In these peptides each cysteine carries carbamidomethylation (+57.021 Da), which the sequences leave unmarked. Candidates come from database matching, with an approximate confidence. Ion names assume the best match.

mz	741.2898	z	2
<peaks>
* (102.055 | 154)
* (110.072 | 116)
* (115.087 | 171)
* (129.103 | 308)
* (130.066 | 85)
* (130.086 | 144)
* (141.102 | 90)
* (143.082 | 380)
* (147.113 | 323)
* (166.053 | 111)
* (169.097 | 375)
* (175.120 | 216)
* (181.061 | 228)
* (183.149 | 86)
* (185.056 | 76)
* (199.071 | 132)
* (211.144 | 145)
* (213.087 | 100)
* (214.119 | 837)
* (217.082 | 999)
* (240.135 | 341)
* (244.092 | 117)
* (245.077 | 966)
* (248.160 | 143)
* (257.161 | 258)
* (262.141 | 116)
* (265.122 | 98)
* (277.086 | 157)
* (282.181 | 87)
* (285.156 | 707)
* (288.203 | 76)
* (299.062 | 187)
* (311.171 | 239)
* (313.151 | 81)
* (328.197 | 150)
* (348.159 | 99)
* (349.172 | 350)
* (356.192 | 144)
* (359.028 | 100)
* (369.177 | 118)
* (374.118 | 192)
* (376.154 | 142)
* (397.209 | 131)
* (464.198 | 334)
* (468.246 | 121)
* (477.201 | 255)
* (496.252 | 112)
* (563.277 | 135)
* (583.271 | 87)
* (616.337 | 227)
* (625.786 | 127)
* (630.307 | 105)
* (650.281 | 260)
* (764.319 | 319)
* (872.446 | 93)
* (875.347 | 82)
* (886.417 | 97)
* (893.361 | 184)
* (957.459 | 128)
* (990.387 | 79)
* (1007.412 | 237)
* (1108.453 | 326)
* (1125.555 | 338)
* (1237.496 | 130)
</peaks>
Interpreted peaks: 147.113 [y1] | 262.141 [y2] | 349.172 [y3] | 464.198 [y4] | 650.281 [y5] | 764.319 [y6] | 893.361 [y7] | 1007.412 [y8] | 1108.453 [y9] | 1237.496 [y10] | 245.077 [b2] | 374.118 [b3] | 129.103 [y1-H2O] | 130.086 [y1-NH3] | 875.347 [y7-H2O] | 990.387 [y8-NH3] | 217.082 [a2] | 102.055 [E immonium]
Ranked matches:
#1 DEETNENWDSDK (0.99)
Mods: none
Molecular formula: C59H84N16O29
Theoretical neutral mass: 1480.5590 Da
Share of listed intensity explained: 40%
Cleavages seen: 10 of 11
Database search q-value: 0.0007
Source protein: Zinc finger CCCH domain-containing protein 15 homolog (F27D4.4, Q93618)
Residues: 137-148
Taxon: Caenorhabditis elegans
Precursor neutral mass: 1480.565 Da

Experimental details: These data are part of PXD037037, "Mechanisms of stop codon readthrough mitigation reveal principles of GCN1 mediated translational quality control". Species in the dataset: Caenorhabditis elegans and Homo sapiens. The enzyme used for digestion was trypsin. Note that the data were acquired on Q Exactive HF with HCD fragmentation.